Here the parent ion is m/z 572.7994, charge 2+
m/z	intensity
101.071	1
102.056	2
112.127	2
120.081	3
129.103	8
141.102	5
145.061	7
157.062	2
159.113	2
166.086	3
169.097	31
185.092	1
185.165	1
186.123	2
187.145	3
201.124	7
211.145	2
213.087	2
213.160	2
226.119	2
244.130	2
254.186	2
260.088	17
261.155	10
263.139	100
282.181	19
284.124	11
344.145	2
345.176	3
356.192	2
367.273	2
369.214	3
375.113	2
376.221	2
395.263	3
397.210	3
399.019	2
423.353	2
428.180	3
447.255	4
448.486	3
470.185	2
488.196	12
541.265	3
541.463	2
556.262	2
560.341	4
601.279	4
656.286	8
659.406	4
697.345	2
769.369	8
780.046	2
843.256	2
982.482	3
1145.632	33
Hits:
  SGDLDPAILPF, probability 99%
Modifications: none
Calculated mass: 1143.5812 Da
Precursor mass error: +2.7 ppm
Intensity explained: 64%
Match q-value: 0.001
From protein: Acetate kinase (ackA, S5ZP21)
Order not shown by the fragments: S1-G2, L4-D5
Peak labels: F immonium at 120.081, PA-CO internal at 141.102, b2 at 145.061, y1 at 166.086, PA internal at 169.097, DP-CO internal at 185.092, LP internal at 211.145, DP internal at 213.087, b3 at 260.088, y2 at 263.139, PAI internal at 282.181, DPA internal at 284.124, DLD internal at 344.145, y3 at 376.221, PAIL internal at 395.263, b5-H2O at 470.185, b5 at 488.196, y5 at 560.341, b7 at 656.286, b8 at 769.369

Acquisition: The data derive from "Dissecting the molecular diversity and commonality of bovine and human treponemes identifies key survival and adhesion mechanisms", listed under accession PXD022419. Proteins were subjected to digestion with trypsin. The mass spectrometer used for acquisition was Q Exactive.